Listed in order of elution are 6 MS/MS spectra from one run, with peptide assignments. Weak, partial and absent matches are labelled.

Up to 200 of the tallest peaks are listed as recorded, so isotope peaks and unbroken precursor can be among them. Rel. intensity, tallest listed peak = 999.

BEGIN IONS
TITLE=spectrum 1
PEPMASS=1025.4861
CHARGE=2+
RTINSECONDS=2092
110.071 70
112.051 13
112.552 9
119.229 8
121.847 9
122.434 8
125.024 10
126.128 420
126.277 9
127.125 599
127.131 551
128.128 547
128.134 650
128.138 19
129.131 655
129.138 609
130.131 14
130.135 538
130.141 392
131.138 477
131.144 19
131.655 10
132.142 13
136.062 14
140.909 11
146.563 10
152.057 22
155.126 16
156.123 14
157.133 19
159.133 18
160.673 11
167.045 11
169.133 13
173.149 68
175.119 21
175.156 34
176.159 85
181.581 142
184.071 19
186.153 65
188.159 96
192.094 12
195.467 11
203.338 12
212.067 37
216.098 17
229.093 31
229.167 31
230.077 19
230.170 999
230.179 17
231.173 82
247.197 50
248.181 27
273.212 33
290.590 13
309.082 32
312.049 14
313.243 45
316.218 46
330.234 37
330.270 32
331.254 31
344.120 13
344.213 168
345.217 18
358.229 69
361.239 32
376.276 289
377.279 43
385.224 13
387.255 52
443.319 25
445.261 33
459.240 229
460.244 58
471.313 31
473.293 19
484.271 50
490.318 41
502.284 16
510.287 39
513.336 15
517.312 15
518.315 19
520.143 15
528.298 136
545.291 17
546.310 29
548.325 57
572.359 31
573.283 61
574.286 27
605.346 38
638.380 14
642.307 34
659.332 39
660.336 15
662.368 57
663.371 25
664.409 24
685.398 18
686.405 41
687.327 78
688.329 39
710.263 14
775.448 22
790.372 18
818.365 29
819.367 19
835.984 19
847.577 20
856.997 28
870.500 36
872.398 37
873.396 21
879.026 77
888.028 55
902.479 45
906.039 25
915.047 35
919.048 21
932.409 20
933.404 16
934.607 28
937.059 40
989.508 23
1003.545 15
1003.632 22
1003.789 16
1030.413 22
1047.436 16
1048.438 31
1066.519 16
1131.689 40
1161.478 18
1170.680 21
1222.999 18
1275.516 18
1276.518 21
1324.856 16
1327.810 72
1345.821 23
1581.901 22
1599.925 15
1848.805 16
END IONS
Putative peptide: (tmt)-NDNNMNDNNINGDK(tmt) (confident)
Molecular formula: C75[13C]8H134N24[15N]2O32S | Observed mass: 2048.958 Da | Order not shown by the fragments: G12-D13
Peaks accounted for:
126.128  reporter
127.125  reporter
127.131  reporter
128.128  reporter
128.134  reporter
128.138  reporter
129.131  reporter
129.138  reporter
130.131  reporter
130.135  reporter
130.141  reporter
131.138  reporter
131.144  reporter
132.142  reporter 13C
230.170  tag ion
231.173  tag ion 13C
316.218  a1+
344.120  internal DNN
344.213  b1+
345.217  b1+ 13C
376.276  y1+
377.279  y1+ 13C
459.240  b2+
460.244  b2+ 13C
473.293  y2-H2O+
545.291  a3+
548.325  y3+
573.283  b3+
574.286  b3+ 13C
659.332  a4+
660.336  a4+ 13C
662.368  y4+
663.371  y4+ 13C
687.327  b4+
688.329  b4+ 13C
775.448  y5+
790.372  a5+
818.365  b5+
819.367  b5+ 13C
932.409  b6+
933.404  b6+ 13C
1003.545  y7+
1030.413  b7-NH3+
1047.436  b7+
1161.478  b8+
1275.516  b9+
1276.518  b9+ 13C

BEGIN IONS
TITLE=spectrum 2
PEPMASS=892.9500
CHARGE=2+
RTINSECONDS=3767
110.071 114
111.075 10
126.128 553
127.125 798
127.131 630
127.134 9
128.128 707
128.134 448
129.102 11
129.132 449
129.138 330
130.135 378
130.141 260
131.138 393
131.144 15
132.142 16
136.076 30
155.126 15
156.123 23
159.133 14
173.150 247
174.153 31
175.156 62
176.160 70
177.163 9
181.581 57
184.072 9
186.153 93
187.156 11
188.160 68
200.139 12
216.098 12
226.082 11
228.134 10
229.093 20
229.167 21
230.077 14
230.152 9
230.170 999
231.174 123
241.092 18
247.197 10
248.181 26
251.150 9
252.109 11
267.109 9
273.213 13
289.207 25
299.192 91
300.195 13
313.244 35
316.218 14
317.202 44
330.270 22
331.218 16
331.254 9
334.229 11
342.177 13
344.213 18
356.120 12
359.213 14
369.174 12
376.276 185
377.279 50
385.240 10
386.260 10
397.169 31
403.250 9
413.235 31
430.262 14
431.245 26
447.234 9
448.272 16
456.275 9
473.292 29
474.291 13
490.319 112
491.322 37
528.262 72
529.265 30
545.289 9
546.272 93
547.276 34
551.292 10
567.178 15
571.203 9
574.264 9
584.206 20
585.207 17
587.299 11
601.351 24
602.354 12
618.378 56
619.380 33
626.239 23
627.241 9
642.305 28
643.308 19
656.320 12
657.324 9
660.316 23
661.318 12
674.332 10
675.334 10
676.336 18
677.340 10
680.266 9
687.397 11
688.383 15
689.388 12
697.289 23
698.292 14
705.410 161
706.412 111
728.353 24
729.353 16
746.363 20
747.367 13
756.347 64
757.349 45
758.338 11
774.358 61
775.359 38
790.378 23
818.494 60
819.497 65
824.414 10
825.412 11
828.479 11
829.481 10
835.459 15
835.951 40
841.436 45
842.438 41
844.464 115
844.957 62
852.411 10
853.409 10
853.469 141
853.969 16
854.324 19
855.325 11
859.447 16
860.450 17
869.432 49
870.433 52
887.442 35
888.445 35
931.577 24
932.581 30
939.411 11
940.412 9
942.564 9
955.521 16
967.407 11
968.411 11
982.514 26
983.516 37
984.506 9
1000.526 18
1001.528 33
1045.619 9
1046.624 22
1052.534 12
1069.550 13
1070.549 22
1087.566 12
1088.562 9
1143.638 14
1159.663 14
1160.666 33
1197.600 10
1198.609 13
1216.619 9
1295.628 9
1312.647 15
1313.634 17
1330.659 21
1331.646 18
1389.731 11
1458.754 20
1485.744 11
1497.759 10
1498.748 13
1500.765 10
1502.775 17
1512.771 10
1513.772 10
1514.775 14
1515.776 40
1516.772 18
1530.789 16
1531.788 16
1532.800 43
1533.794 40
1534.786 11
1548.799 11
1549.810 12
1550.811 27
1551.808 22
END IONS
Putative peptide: (tmt)-S(ph)NDNNLLSQNK(tmt) (confident)
Molecular formula: C65[13C]8H124N19[15N]2O28P | Observed mass: 1783.885 Da | Order not shown by the fragments: N2-D3
Peaks accounted for:
126.128  reporter
127.125  reporter
127.131  reporter
127.134  reporter
128.128  reporter
128.134  reporter
129.132  reporter
129.138  reporter
130.135  reporter
130.141  reporter
131.138  reporter
131.144  reporter
132.142  reporter 13C
230.170  tag ion
231.174  tag ion 13C
342.177  internal NNL
369.174  a1+
376.276  y1+
377.279  y1+ 13C
397.169  b1+
413.235  b2-H3PO4+
473.292  y2-NH3+
474.291  y2-NH3+ 13C
490.319  y2+
491.322  y2+ 13C
528.262  b3-H3PO4+
529.265  b3-H3PO4+ 13C
601.351  y3-NH3+
602.354  y3-NH3+ 13C
618.378  y3+
619.380  y3+ 13C
626.239  b3+
627.241  b3+ 13C
642.305  b4-H3PO4+
643.308  b4-H3PO4+ 13C
687.397  y4-H2O+
688.383  y4-NH3+
689.388  y4-NH3+ 13C
705.410  y4+
706.412  y4+ 13C
756.347  b5-H3PO4+
757.349  b5-H3PO4+ 13C
818.494  y5+
854.324  b5+
855.325  b5+ 13C
869.432  b6-H3PO4+
870.433  b6-H3PO4+ 13C
931.577  y6+
939.411  a6+
940.412  a6+ 13C
967.407  b6+
968.411  b6+ 13C
982.514  b7-H3PO4+
1045.619  y7+
1069.550  b8-H3PO4+
1159.663  y8+
1197.600  b9-H3PO4+
1198.609  b9-H3PO4+ 13C

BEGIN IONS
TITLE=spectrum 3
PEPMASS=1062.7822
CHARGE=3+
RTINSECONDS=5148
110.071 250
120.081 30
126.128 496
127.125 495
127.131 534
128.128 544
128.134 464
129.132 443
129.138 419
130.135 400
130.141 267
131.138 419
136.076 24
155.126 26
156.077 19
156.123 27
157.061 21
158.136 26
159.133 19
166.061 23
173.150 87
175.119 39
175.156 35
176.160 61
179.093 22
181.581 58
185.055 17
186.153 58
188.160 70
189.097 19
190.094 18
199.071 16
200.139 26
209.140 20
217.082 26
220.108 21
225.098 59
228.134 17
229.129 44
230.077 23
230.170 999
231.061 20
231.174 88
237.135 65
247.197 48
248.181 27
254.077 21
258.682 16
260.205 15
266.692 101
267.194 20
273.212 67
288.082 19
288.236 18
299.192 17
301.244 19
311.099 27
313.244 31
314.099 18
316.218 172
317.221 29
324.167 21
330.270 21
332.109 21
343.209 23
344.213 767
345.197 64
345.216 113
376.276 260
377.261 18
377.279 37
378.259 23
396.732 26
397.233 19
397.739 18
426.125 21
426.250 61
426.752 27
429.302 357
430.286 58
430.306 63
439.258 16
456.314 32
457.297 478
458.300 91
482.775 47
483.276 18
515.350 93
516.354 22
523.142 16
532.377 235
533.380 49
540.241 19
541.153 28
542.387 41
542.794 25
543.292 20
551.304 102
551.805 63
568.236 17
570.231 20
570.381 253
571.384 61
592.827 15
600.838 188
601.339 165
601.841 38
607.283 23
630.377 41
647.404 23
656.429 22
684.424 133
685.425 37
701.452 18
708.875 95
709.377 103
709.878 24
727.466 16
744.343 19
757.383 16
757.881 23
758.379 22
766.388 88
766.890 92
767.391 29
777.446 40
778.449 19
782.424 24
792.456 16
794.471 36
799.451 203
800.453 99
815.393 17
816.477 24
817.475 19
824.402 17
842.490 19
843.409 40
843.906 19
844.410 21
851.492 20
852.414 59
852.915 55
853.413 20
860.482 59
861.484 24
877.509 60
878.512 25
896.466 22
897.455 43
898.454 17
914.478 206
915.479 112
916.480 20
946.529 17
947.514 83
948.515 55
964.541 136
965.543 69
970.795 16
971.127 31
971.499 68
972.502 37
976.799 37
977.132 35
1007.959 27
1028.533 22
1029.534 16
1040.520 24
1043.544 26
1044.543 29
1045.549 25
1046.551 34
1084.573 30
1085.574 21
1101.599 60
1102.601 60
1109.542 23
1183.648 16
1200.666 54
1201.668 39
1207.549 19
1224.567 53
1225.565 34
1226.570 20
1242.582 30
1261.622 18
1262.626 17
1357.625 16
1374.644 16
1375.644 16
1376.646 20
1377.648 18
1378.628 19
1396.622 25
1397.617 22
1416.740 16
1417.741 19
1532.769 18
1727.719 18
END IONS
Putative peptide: (tmt)-NILNDDGS(ph)SDGNDT(ph)DVHSM(ox)FDRK(tmt) (tentative); else (tmt)-NILNDDGSS(ph)DGNDT(ph)DVHSM(ox)FDRK(tmt) (doubtful); else (tmt)-NILNDDGS(ph)S(ph)DGNDTDVHSM(ox)FDRK(tmt) (doubtful)
Observed mass: 3185.325 Da
Peaks accounted for (best match):
110.071  immonium H
120.081  immonium F
126.128  reporter
127.125  reporter
127.131  reporter
128.128  reporter
128.134  reporter
129.132  reporter
129.138  reporter
130.135  reporter
130.141  reporter
131.138  reporter
200.139  internal LN-CO
209.140  internal VH-CO
225.098  internal HS
228.134  internal LN
230.077  internal ND
230.170  tag ion
231.061  internal DD
231.174  tag ion 13C
237.135  internal VH
266.692  y2++
267.194  y2++ 13C
288.082  internal DDG
316.218  a1+
317.221  a1+ 13C
324.167  internal VHS
344.213  b1+
345.216  b1+ 13C
376.276  y1+
377.279  y1+ 13C
429.302  a2+
430.306  a2+ 13C
457.297  b2+
458.300  b2+ 13C
515.350  y2-NH3+
516.354  y2-NH3+ 13C
532.377  y2+
533.380  y2+ 13C
542.387  a3+
570.381  b3+
571.384  b3+ 13C
630.377  y3-NH3+
647.404  y3+
656.429  a4+
684.424  b4+
685.425  b4+ 13C
777.446  y4-NH3+
778.449  y4-NH3+ 13C
782.424  b5-NH3+
794.471  y4+
799.451  b5+
800.453  b5+ 13C
877.509  y5-CH4SO+
878.512  y5-CH4SO+ 13C
896.466  b6-H2O+
897.455  b6-NH3+
898.454  b6-NH3+ 13C
914.478  b6+
915.479  b6+ 13C
916.480  b6+ 13C2
964.541  y6-CH4SO+
965.543  y6-CH4SO+ 13C
971.499  b7+
972.502  b7+ 13C
1028.533  y6+
1029.534  y6+ 13C
1040.520  b8-H3PO4+
1101.599  y7-CH4SO+
1102.601  y7-CH4SO+ 13C
1200.666  y8-CH4SO+
1201.668  y8-CH4SO+ 13C
1242.582  b10-H3PO4+

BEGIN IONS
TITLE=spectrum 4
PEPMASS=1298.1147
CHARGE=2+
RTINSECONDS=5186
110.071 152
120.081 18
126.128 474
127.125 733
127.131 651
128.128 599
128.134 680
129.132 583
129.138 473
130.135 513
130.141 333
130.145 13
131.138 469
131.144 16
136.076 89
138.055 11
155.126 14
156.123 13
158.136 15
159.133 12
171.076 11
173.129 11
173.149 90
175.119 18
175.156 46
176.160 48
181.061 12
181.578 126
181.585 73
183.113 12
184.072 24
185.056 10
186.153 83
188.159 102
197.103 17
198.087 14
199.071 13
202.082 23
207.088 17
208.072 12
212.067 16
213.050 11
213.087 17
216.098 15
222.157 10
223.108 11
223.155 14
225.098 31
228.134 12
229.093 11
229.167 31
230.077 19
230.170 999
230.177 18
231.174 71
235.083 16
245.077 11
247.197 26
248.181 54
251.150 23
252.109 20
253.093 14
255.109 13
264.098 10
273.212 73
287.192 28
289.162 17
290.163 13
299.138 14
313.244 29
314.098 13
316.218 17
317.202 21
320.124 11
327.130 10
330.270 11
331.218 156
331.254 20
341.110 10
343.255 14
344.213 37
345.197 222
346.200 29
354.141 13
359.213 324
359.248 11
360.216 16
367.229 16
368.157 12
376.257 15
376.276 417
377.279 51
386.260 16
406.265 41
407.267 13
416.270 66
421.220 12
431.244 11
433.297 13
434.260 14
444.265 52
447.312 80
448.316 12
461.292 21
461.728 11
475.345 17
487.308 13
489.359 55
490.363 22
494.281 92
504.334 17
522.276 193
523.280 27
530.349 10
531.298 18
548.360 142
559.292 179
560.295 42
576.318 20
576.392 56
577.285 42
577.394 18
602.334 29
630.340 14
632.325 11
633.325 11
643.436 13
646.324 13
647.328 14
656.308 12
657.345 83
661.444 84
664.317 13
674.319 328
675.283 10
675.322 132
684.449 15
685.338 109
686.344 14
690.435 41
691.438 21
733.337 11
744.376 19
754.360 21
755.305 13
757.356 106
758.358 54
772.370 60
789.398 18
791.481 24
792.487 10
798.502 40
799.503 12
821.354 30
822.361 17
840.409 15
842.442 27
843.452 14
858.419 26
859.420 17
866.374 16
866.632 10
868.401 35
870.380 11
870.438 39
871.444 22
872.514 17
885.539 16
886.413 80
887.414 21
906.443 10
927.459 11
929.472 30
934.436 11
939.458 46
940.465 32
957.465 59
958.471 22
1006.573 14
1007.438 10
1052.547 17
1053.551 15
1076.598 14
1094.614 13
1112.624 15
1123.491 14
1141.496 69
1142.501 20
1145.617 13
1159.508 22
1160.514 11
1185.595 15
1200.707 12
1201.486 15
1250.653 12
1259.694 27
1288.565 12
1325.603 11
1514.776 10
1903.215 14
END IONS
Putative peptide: (tmt)-DVDDM(ox)IS(ph)INSSSNTTNSIK(tmt) (doubtful); else (tmt)-DVDDM(ox)ISINSS(ph)SNTTNSIK(tmt) (doubtful); else (tmt)-DVDDM(ox)ISINS(ph)SSNTTNSIK(tmt) (doubtful); else (tmt)-DVDDM(ox)ISINSSS(ph)NTTNSIK(tmt) (doubtful)
Observed mass: 2594.215 Da
Peaks accounted for (best match):
126.128  reporter
127.125  reporter
127.131  reporter
128.128  reporter
128.134  reporter
129.132  reporter
129.138  reporter
130.135  reporter
130.141  reporter
130.145  reporter
131.138  reporter
131.144  reporter
230.170  tag ion
231.174  tag ion 13C
317.202  a1+
345.197  b1+
346.200  b1+ 13C
359.248  y1-NH3+
376.276  y1+
377.279  y1+ 13C
416.270  a2+
444.265  b2+
489.359  y2+
490.363  y2+ 13C
531.298  a3+
559.292  b3+
560.295  b3+ 13C
576.392  y3+
577.394  y3+ 13C
646.324  a4+
656.308  b4-H2O+
674.319  b4+
675.322  b4+ 13C
690.435  y4+
691.438  y4+ 13C
757.356  b5-CH4SO+
758.358  b5-CH4SO+ 13C
791.481  y5+
792.487  y5+ 13C
821.354  b5+
822.361  b5+ 13C
870.438  b6-CH4SO+
871.444  b6-CH4SO+ 13C
906.443  a6+
934.436  b6+
1006.573  y7+
1250.653  y10-NH3+

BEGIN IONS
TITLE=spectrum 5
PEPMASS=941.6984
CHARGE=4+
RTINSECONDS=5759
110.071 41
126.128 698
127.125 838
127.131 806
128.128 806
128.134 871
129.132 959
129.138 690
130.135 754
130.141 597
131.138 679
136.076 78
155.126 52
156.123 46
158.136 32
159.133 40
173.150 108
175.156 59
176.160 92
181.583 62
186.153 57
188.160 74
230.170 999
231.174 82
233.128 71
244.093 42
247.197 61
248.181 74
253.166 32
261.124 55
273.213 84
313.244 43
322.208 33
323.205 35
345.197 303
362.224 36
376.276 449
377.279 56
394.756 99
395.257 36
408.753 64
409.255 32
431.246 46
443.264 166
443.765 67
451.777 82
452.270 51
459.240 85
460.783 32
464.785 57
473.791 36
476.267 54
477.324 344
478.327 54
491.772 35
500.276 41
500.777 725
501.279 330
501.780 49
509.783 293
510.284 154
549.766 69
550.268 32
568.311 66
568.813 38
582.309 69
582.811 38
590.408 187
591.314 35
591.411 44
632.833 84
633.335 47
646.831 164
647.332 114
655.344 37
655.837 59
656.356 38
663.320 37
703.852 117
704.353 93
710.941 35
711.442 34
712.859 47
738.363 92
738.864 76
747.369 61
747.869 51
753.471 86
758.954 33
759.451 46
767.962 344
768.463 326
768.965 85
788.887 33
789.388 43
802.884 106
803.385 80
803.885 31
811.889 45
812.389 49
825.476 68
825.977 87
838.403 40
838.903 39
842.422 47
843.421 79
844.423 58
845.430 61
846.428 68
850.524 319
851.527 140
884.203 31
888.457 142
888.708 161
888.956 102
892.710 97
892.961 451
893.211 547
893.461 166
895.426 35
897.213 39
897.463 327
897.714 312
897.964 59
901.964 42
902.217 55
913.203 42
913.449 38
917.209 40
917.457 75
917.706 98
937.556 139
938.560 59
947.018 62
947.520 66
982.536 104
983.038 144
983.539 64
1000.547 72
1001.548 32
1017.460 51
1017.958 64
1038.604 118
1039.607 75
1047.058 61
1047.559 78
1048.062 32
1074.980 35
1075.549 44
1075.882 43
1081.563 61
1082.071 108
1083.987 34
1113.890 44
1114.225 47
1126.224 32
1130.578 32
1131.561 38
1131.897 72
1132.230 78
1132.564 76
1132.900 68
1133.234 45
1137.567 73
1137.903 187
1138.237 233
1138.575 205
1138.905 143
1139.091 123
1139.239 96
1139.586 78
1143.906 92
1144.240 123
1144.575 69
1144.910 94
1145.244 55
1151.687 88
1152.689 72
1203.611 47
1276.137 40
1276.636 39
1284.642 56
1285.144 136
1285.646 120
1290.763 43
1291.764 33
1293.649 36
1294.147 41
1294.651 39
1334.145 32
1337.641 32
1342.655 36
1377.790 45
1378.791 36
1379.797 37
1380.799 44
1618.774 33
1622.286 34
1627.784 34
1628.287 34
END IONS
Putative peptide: (tmt)-DNK(tmt)S(ph)DYENS(ph)EANEDNIRITSPYLTK(tmt) (confident)
Molecular formula: C146[13C]12H252N37[15N]3O61P2 | Observed mass: 3762.764 Da | Order not shown by the fragments: S4-D5, Y6-S9, N12-E13, I16-R17
Peaks accounted for:
126.128  reporter
127.125  reporter
127.131  reporter
128.128  reporter
128.134  reporter
129.132  reporter
129.138  reporter
130.135  reporter
130.141  reporter
131.138  reporter
136.076  immonium Y
230.170  tag ion
231.174  tag ion 13C
345.197  b1+
376.276  y1+
377.279  y1+ 13C
408.753  b3++
409.255  b3++ 13C
431.246  a2+
443.264  b4-H3PO4++
443.765  b4-H3PO4++ 13C
459.240  b2+
477.324  y2+
478.327  y2+ 13C
500.777  b5-H3PO4++
501.279  b5-H3PO4++ 13C
501.780  b5-H3PO4++ 13C2
549.766  b5++
550.268  b5++ 13C
582.309  b6-H3PO4++
582.811  b6-H3PO4++ 13C
590.408  y3+
591.411  y3+ 13C
646.831  b7-H3PO4++
647.332  b7-H3PO4++ 13C
703.852  b8-H3PO4++
704.353  b8-H3PO4++ 13C
710.941  y10++
711.442  y10++ 13C
753.471  y4+
758.954  y11-H2O++
759.451  y11-NH3++
767.962  y11++
768.463  y11++ 13C
768.965  y11++ 13C2
825.476  y12++
825.977  y12++ 13C
850.524  y5+
851.527  y5+ 13C
917.209  prec-H3PO4++++
917.457  prec-H3PO4++++ 13C
917.706  prec-H3PO4++++ 13C2
937.556  y6+
938.560  y6+ 13C
947.018  y14++
947.520  y14++ 13C
982.536  y15++
983.038  y15++ 13C
983.539  y15++ 13C2
1000.547  b5-H3PO4+
1001.548  b5-H3PO4+ 13C
1038.604  y7+
1039.607  y7+ 13C
1047.058  y16++
1047.559  y16++ 13C
1048.062  y16++ 13C2
1081.563  y17-H3PO4++
1082.071  y17-H3PO4++ 13C
1151.687  y8+
1152.689  y8+ 13C
1284.642  y20-H3PO4++
1285.144  y20-H3PO4++ 13C
1285.646  y20-H3PO4++ 13C2
1290.763  y9-NH3+
1291.764  y9-NH3+ 13C

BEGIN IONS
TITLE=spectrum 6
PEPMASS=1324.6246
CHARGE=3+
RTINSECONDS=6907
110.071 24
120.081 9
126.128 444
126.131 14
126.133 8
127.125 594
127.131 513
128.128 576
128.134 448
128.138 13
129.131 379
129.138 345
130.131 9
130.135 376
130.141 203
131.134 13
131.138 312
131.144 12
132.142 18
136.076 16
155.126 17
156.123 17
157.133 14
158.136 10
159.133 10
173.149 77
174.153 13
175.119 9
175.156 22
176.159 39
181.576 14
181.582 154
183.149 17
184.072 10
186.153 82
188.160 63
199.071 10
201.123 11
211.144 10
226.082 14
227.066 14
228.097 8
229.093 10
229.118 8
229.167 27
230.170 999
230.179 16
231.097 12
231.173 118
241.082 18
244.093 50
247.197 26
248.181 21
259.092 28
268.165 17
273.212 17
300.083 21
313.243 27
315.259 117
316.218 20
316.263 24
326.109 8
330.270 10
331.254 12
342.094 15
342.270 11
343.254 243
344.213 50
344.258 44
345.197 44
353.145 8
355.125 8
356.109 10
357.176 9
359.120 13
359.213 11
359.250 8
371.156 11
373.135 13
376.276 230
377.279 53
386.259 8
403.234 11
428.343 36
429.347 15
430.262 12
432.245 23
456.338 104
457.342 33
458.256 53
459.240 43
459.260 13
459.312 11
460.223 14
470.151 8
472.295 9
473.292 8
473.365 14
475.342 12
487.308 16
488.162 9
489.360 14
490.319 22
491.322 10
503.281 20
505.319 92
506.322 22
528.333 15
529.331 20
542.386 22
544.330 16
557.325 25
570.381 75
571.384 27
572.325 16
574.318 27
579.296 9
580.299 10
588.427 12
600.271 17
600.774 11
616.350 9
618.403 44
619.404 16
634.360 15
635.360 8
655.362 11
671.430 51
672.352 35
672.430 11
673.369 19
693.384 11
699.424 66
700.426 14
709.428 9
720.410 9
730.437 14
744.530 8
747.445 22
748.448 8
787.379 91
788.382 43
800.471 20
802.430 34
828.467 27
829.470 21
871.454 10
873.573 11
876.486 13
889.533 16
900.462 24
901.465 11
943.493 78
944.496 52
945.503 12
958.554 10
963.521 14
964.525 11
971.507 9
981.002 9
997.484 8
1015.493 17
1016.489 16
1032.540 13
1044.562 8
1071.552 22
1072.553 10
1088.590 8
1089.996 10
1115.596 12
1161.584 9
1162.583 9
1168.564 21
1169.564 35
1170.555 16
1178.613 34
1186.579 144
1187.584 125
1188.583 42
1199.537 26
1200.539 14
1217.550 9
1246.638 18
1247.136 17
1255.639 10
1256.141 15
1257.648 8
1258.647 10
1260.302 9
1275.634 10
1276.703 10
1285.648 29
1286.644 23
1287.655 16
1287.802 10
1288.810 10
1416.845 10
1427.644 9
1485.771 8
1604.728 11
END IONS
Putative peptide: (tmt)-LINEEDQDVPLGYTK(tmt)S(ph)EENES(ph)SEEIEK(tmt) (doubtful); else (tmt)-LINEEDQDVPLGY(ph)TK(tmt)SEENES(ph)SEEIEK(tmt) (doubtful); else (tmt)-LINEEDQDVPLGYT(ph)K(tmt)SEENES(ph)SEEIEK(tmt) (doubtful); else (tmt)-LINEEDQDVPLGY(ph)TK(tmt)S(ph)EENESSEEIEK(tmt) (doubtful)
Observed mass: 3970.852 Da
Peaks accounted for (best match):
126.128  reporter
126.131  reporter
126.133  reporter
127.125  reporter
127.131  reporter
128.128  reporter
128.134  reporter
128.138  reporter
129.131  reporter
129.138  reporter
130.131  reporter
130.135  reporter
130.141  reporter
131.134  reporter
131.138  reporter
131.144  reporter
132.142  reporter 13C
136.076  immonium Y
230.170  tag ion
231.173  tag ion 13C
268.165  internal PLG
315.259  a1+
316.263  a1+ 13C
343.254  b1+
344.258  b1+ 13C
355.125  internal NEE-H2O
357.176  internal INE
359.120  internal DQD
359.250  y1-NH3+
373.135  internal NEE
376.276  y1+
377.279  y1+ 13C
428.343  a2+
429.347  a2+ 13C
456.338  b2+
457.342  b2+ 13C
487.308  y2-H2O+
488.162  internal NEED
505.319  y2+
506.322  y2+ 13C
542.386  a3+
570.381  b3+
571.384  b3+ 13C
618.403  y3+
619.404  y3+ 13C
671.430  a4+
672.430  a4+ 13C
699.424  b4+
700.426  b4+ 13C
747.445  y4+
748.448  y4+ 13C
800.471  a5+
828.467  b5+
829.470  b5+ 13C
876.486  y5+
889.533  internal PLGYTK(tmt)
943.493  b6+
944.496  b6+ 13C
945.503  b6+ 13C2
963.521  y6+
964.525  y6+ 13C
1032.540  y7-H3PO4+
1071.552  b7+
1072.553  b7+ 13C
1161.584  y8-H3PO4+
1162.583  y8-H3PO4+ 13C
1168.564  b8-H2O+
1186.579  b8+
1187.584  b8+ 13C
1188.583  b8+ 13C2
1257.648  a9+
1258.647  a9+ 13C
1275.634  y9-H3PO4+
1285.648  b9+
1286.644  b9+ 13C
1287.655  b9+ 13C2

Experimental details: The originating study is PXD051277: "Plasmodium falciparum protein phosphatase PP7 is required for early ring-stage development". The sample comes from Plasmodium falciparum 3D7. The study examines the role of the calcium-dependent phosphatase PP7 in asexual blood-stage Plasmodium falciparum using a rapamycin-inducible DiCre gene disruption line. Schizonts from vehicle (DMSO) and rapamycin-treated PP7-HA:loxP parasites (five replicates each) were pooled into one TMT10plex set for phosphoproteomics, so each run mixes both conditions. Conditions of this sample: strain: 3D7 DiCre PP7-HA:loxP; material: schizonts (saponin-lysed parasite pellet); medium: RPMI 1640 with Albumax II in human erythrocytes; extract: SMOAC phosphopeptide enrichment, basic reversed-phase fractionation; tmt channels: vehicle (DMSO) vs rapamycin-induced PP7 disruption, 5 each; fraction: fraction 4. The proteins had been digested by trypsin. Spectra were acquired by HCD fragmentation; the instrument was Orbitrap Eclipse.